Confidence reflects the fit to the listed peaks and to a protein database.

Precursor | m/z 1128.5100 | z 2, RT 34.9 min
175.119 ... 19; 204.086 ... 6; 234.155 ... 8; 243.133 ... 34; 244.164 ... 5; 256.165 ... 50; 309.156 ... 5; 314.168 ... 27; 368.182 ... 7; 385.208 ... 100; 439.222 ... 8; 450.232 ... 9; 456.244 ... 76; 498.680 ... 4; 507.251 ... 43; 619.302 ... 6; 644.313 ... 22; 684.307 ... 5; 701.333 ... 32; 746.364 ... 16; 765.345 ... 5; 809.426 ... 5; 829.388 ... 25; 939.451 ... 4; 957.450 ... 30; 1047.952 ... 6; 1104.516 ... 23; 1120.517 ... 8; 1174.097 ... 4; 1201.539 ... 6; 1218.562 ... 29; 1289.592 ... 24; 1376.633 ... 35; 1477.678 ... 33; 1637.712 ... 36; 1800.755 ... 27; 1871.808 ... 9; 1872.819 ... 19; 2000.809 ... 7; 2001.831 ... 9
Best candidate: [+43.0058]-VIEAYC[+57.0215]TSANFQQGHGSSTR, very strong
Modifications: carbamylation on the N-terminus and carbamidomethylation on C6 | Chemical formula: C93H142N30O34S | Precursor mass error: +1.3 ppm | Explained intensity: 87% | Backbone bonds with an ion: 16 of 19 | From protein: Rho guanine nucleotide exchange factor 6 (ARHGEF6, Q15052) | Position in protein: 662-681 | Observed mass: 2255.005 Da | Order not shown by the fragments: V1-I2, S17-T19
Fragment assignments: 385.21 = b3, 456.24 = b4, 256.17 = b2, 507.25 = y5, 1637.71 = y15, 1376.63 = y13, 243.13 = IE internal, 1477.68 = y14, 701.33 = y7, 957.45 = y9, 1218.56 = y11, 314.17 = IEA internal, 1800.76 = y16, 829.39 = y8, 1289.59 = y12, 1104.52 = y10, 644.31 = y6, 1872.82 = y17 M+1, 175.12 = y1, 450.23 = y4, 1871.81 = y17, 619.30 = b5, 1201.54 = y11-NH3, 684.31 = y7-NH3

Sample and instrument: Organism: Homo sapiens. The sample: material: lung tissue; clinical group: lung squamous cell carcinoma tumor; method: label-free LC-MS/MS, Q Exactive, basic reversed-phase fractionation; fraction: bRPLC fraction 08. Proteolysis was carried out with trypsin. Which fragmentation method? HCD.